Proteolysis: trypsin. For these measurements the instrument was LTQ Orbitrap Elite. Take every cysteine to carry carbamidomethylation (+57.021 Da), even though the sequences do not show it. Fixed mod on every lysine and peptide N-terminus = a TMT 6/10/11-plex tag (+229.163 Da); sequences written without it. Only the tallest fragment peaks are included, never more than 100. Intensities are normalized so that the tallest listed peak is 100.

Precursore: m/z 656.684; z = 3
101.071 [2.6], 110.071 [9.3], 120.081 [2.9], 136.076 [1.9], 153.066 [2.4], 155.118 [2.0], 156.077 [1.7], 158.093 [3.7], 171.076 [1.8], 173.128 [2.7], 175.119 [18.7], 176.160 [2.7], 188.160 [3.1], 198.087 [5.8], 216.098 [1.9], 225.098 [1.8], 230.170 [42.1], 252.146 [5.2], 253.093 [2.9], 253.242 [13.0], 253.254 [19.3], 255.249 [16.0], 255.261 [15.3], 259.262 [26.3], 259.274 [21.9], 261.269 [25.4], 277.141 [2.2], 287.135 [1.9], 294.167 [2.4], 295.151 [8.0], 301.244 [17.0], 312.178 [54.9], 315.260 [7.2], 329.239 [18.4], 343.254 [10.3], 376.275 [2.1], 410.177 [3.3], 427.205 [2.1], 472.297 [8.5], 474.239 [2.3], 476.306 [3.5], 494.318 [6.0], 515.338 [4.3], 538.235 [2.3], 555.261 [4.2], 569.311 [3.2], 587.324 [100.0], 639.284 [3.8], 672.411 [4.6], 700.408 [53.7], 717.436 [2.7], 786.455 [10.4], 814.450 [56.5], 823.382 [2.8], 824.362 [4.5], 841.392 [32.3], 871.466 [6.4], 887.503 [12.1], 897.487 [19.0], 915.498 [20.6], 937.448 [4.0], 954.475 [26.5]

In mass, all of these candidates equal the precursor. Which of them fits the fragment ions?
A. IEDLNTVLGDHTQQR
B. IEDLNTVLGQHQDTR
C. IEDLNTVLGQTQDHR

C, peptide IEDLNTVLGQTQDHR.

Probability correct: 0.99
Peak identities:
m/z 587.324: b3
m/z 814.450: b5
m/z 312.178: y2
m/z 700.408: b4
m/z 230.170: intact tag
m/z 841.392: y7
m/z 954.475: y8
m/z 915.498: b6
m/z 897.487: b6-H2O
m/z 175.119: y1
m/z 887.503: a6
m/z 786.455: a5
m/z 343.254: b1
m/z 110.071: imm H
m/z 472.297: b2
m/z 295.151: y2-NH3
m/z 315.260: a1
m/z 198.087: internal NT-H2O
m/z 672.411: a4
m/z 824.362: y7-NH3
m/z 555.261: y4
m/z 937.448: y8-NH3
m/z 639.284: y5-NH3
m/z 158.093: y1-NH3
m/z 410.177: y3-NH3
m/z 569.311: b3-H2O
m/z 253.093: internal DH
m/z 823.382: y7-H2O
m/z 101.071: imm Q
m/z 294.167: y2-H2O
m/z 538.235: y4-NH3
m/z 427.205: y3
m/z 287.135: internal GQT
m/z 216.098: internal NT
m/z 225.098: internal DH-CO